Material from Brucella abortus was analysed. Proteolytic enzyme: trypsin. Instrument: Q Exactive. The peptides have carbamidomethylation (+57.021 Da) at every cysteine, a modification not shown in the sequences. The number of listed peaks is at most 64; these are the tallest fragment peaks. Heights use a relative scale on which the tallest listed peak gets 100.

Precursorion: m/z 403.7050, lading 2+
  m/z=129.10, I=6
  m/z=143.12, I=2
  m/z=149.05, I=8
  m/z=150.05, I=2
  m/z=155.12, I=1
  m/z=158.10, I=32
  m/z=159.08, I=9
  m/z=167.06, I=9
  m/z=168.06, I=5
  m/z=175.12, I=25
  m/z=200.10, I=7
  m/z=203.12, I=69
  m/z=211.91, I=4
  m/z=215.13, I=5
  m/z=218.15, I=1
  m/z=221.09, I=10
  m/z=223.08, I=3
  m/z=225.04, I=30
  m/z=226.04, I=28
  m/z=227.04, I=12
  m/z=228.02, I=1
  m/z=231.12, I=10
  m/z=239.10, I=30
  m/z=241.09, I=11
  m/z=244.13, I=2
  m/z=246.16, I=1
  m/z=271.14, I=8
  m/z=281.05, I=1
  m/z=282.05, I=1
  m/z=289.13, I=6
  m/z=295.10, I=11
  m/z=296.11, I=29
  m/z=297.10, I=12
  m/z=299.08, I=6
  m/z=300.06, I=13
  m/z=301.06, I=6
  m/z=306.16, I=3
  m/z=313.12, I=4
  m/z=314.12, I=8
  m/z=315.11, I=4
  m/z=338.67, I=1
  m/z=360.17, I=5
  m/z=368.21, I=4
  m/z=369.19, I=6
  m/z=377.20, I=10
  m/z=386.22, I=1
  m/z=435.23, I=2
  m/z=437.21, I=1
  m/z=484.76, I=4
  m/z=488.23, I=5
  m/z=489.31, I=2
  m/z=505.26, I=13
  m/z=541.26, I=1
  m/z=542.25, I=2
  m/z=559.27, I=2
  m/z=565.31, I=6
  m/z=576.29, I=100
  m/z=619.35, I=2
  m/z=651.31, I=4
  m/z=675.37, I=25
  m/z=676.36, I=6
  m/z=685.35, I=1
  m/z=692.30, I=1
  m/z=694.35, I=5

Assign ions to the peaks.
175.12 → y1
306.16 → y2
377.20 → y3
505.26 → y4
576.29 → y5
675.37 → y6
231.12 → b2
289.13 → y2-NH3
360.17 → y3-NH3
488.23 → y4-NH3
559.27 → y5-NH3
203.12 → a2
200.10 → int. AQ
271.14 → int. AQA

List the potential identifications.
MVAQAMR - secure, 99%

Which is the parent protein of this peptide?
Carbamoyl phosphate synthase large chain (carB, Q57C24), residues 493 to 499.

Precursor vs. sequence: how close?
A theoretical m/z of 403.7042 puts the error at +2.0 ppm.